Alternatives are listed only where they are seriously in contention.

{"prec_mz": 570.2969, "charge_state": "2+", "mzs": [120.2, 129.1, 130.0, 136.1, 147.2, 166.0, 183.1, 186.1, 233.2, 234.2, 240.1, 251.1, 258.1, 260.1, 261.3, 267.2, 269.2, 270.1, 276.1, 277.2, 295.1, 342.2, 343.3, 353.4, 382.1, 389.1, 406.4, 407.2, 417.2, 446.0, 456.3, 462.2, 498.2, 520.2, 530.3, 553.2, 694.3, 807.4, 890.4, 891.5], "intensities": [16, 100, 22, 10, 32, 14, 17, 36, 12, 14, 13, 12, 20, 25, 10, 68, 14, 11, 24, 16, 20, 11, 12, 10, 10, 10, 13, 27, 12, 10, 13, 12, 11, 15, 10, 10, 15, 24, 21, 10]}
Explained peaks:
| m/z | ion |
|---|---|
| 147.2 | y1 +K |
| 276.1 | y2 +E |
| 407.2 | y3 +M |
| 520.2 | y4 +I |
| 694.3 | y6 +SS |
| 807.4 | y7 +L |
| 186.1 | b2 +GK |
| 267.2 | b5²⁺ +M[Oxidation]LS |
| 129.1 | y1-H2O |
| 389.1 | y3-H2O |
Likeliest peptide: GKM[Oxidation]LSSIMEK (confidence 0.99)
Chemical formula: C47H86N12O16S2; Calculated monoisotopic mass: 1138.5726 Da; Precursor mass error: +5.8 ppm; Share of listed intensity explained: 46%; From protein: Adenylate kinase isoenzyme 1 (Ak1, P39069); Location: 54-63; Precursor neutral mass: 1138.579 Da; Order taken from the database: G1-K2

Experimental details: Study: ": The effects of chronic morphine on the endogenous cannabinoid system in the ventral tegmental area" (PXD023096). The sample is from Rattus norvegicus. Conditions of this sample: strain: Sprague Dawley; material: ventral tegmental area tissue; extract: RIPA lysate, SDS-PAGE in-gel trypsin digest. MS/MS acquired on Orbitrap Fusion Lumos. MS2 resolution: low (0.5 m/z tolerance).